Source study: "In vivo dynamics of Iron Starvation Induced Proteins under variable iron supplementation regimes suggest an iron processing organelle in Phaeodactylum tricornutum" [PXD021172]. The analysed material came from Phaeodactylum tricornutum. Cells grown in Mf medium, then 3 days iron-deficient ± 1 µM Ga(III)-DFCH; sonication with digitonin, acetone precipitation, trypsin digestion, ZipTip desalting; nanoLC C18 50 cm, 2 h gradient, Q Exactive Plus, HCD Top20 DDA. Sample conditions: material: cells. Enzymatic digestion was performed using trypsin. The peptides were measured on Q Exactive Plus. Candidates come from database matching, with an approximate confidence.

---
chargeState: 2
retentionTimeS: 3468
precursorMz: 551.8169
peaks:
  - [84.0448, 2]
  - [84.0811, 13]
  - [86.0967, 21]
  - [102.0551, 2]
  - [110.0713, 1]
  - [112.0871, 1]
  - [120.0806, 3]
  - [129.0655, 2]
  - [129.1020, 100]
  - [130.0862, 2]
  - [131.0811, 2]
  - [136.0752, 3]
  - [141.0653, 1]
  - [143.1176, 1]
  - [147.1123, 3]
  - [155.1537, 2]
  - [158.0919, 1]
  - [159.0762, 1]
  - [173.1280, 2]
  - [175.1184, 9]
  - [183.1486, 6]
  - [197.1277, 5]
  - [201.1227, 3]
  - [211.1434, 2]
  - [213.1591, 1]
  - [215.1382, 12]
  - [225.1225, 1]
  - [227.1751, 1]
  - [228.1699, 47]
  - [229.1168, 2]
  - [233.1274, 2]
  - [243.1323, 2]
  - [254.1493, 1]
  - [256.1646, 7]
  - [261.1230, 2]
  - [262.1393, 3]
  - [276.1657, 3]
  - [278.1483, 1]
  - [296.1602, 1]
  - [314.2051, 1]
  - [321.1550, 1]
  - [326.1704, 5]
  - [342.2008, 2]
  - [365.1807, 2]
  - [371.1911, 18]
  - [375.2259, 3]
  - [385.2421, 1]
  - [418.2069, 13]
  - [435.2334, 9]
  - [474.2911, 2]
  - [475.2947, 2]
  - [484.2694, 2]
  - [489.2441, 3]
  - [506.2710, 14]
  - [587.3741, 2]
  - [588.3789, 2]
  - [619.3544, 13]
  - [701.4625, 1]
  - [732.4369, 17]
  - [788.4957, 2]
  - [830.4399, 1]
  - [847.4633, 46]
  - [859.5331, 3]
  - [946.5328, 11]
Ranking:
1. (+57.02)-VVDLLAPYR (90%)
Modifications: carbamidomethylation on the N-terminus
Calculated mass: 1101.6182 Da
Precursor error: +0.9 ppm
Share of listed intensity explained: 78%
Bonds covered: 7 of 8
Source protein: ATP synthase subunit beta, chloroplastic (atpB, A0T0D2)
Order not shown by the fragments: P7-Y8
Peak assignments:
175.1184,y1
435.2334,y3
506.2710,y4
619.3544,y5
732.4369,y6
847.4633,y7
946.5328,y8
256.1646,b2
371.1911,b3
484.2694,b4
158.0919,y1-NH3
321.1550,y2-NH3
418.2069,y3-NH3
489.2441,y4-NH3
830.4399,y7-NH3
129.1020,a1
228.1699,a2
201.1227,DL-CO internal
227.1751,LL internal
229.1168,DL internal
233.1274,PY-CO internal
261.1230,PY internal
342.2008,DLL internal
86.0967,imm(L/I)
112.0871,imm(R-NH3)
136.0752,imm(Y)